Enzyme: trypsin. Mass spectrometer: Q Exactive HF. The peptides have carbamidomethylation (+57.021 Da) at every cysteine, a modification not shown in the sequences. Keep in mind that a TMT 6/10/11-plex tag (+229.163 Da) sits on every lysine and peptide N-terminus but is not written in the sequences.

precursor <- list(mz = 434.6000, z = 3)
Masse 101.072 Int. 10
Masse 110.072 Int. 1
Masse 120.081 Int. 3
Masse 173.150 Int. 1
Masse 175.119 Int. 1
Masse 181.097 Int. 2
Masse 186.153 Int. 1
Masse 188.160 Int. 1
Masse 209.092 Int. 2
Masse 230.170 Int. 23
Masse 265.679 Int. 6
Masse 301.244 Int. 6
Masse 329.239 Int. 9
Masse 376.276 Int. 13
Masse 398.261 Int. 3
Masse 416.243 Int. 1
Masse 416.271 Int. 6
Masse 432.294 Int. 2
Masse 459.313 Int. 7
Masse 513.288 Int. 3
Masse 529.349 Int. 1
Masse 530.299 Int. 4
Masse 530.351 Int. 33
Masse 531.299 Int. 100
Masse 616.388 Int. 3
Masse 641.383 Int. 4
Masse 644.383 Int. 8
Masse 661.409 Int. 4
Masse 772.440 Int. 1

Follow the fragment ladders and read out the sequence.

The precursor appears at m/z 434.6000 with charge 3+; its neutral mass is 1300.778 Da.

The b-ion series, read from the N-terminus, with a start of 1.007 (one proton):
b1 329.239: +328.232 = V with the terminal +229.16
b2 416.271: +87.032 = S
b3 531.299: +115.028 = D
b4 644.383: +113.084 = L/I
b5 772.440: +128.057 = Q
(MH+ - H2O) less the final b ion: 511.33 = unidentified residues

Reading, N- to C-terminus: VSDLQ[511.33 Da] (unresolved stretches are given as masses). L is written for L/I.

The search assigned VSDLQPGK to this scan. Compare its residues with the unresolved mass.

511.33 Da is PGK(tmt), whose residues add up to 511.332.
Peptide mass: 1300.776 Da (calculated).

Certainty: 99%
Peak annotations:
m/z 376.276: y1 +K
m/z 530.351: y3 +PG
m/z 265.679: y3^2+
m/z 329.239: b1 +V
m/z 416.271: b2 +S
m/z 531.299: b3 +D
m/z 644.383: b4 +L
m/z 772.440: b5 +Q
m/z 641.383: y4-NH3
m/z 398.261: b2-H2O
m/z 513.288: b3-H2O
m/z 301.244: a1
m/z 616.388: a4
m/z 101.072: imm Q
m/z 230.170: tag ion